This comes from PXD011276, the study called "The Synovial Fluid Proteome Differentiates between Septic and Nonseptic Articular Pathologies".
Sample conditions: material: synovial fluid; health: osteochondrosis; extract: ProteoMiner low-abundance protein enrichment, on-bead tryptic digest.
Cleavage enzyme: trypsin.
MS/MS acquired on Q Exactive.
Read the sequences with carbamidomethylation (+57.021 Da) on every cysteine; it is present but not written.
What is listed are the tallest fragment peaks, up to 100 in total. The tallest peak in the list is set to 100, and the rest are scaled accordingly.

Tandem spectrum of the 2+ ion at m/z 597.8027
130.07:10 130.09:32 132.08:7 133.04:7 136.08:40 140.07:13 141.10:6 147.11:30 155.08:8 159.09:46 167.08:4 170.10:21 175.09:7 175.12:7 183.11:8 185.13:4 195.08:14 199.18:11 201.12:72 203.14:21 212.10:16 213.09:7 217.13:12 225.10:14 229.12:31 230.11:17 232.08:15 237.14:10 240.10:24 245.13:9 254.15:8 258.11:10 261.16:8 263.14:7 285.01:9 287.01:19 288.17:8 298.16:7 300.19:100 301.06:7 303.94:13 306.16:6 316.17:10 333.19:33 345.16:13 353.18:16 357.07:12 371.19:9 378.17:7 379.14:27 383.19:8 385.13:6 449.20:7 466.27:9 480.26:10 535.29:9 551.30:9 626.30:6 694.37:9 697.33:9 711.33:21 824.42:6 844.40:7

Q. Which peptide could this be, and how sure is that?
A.
1. QELICAFWK (0.99)

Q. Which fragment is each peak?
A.
| m/z | ion |
|---|---|
| 130.09 | y(1)-NH3 |
| 133.04 | imm(C(cam)) |
| 147.11 | y(1) |
| 159.09 | imm(W) |
| 230.11 | a(2) |
| 240.10 | b(2)-H2O |
| 258.11 | b(2) |
| 316.17 | y(2)-NH3 |
| 333.19 | y(2) |
| 345.16 | internal ICA |
| 353.18 | b(3)-H2O |
| 371.19 | b(3) |
| 379.14 | internal CAF |
| 466.27 | b(4)-H2O |
| 480.26 | y(3) |
| 551.30 | y(4) |
| 626.30 | b(5)-H2O |
| 697.33 | b(6)-H2O |
| 711.33 | y(5) |
| 824.42 | y(6) |
| 844.40 | b(7)-H2O |

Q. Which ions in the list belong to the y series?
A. y1, y2, y3, y4, y5 and y6.

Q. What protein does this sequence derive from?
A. Adhesion G protein-coupled receptor E5 (ADGRE5, F6T9B3), residues 517 to 525 (other genes whose proteins hold it: 5).

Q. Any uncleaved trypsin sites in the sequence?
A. Count: 0.